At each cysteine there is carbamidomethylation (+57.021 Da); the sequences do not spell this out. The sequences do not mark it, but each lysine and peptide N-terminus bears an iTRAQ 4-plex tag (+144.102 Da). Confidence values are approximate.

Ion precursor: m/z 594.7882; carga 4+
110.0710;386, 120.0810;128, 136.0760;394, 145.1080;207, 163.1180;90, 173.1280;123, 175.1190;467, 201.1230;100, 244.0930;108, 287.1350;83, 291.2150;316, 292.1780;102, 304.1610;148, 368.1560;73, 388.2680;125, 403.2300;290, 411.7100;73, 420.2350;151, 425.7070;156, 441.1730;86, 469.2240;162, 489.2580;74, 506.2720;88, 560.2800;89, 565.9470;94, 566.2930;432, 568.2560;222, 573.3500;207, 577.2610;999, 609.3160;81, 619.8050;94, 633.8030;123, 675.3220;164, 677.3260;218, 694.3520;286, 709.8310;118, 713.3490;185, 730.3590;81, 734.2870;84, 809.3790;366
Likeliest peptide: FQS[-18.0106]SHHSTDITSLDQYVER [fair, 65%] or FQSS[-18.0106]HHSTDITSLDQYVER [speculative, 20%]
The site of the modification is ambiguous.
Explained peaks, assuming the first:
imm. H: 110.07
imm. F: 120.08
imm. Y: 136.08
whole tag: 145.11
int SL-CO: 173.13
y1: 175.12
int SL: 201.12
int DQ: 244.09
y2-NH3: 287.14
b1: 292.18
y2: 304.16
y3: 403.23
b2: 420.24
b6(2+): 425.71
int HSTD: 441.17
b7(2+): 469.22
b3: 489.26
y4: 566.29
b9-H2O(2+): 568.26
b9(2+): 577.26
b10(2+): 633.80
b11-H2O(2+): 675.32
y5-NH3: 677.33
y5: 694.35
b5: 713.35
y6: 809.38

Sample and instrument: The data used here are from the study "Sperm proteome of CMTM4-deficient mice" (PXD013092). Sample source (organism): Mus musculus. Recorded for this sample: material: sperm; itraq mix: Cmtm4 knockout and wild type. Proteins were cut into peptides with trypsin. Acquired on Q Exactive.